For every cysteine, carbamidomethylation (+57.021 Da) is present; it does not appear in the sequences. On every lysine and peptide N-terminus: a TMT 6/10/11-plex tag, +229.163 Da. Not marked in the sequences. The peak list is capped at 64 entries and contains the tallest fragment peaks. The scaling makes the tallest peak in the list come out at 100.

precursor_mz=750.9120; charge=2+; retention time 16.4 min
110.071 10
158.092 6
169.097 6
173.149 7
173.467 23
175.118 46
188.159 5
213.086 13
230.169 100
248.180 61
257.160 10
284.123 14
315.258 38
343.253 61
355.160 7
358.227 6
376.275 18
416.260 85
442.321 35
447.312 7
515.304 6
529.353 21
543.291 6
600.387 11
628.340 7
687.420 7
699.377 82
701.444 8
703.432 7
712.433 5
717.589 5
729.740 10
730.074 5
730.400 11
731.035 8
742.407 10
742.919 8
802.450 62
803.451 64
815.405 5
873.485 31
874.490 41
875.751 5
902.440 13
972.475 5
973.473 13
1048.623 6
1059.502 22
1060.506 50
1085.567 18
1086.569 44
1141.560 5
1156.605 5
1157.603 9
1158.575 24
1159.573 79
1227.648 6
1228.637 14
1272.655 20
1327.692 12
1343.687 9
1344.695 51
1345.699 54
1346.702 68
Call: IVSASDAPDAAVR
Conf.: 99%
Alternative assignments: none
PTMs: only the fixed ones | Monoisotopic mass: 1499.8147 Da | Intensity explained: 51% | Cleavages seen: 11 of 12 | From protein: RAD50-interacting protein 1 (CTHT_0016280, G0S279) | Position in protein: 84-96 | Observed mass: 1499.809 Da | Stretches of unproven order: P8-D9
Annotated peaks: [(158.092, "y1-NH3"), (175.118, "y1"), (230.169, "cleaved tag"), (257.160, "y2-NH3"), (284.123, "int DAP"), (315.258, "a1"), (343.253, "b1"), (355.160, "int APDA"), (416.260, "y4"), (442.321, "b2"), (529.353, "b3"), (600.387, "b4"), (628.340, "y6"), (687.420, "b5"), (699.377, "y7"), (742.407, "precursor-NH3^2"), (802.450, "b6"), (803.451, "b6 iso1"), (873.485, "b7"), (972.475, "y10"), (1059.502, "y11"), (1085.567, "b9"), (1156.605, "b10"), (1158.575, "y12"), (1227.648, "b11")]

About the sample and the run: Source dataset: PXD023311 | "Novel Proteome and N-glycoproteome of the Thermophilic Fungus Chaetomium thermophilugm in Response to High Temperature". Material from Thermochaetoides thermophila was analysed. Sample details: strain: CGMCC 3.17990; material: mycelium; medium: CCM medium; time: 3 days growth; temperature: 30, 50 and 55 °C mixed in one TMT set; fraction: 11. Protein digestion was performed with trypsin. Acquisition details: instrument Q Exactive Plus, fragmentation HCD.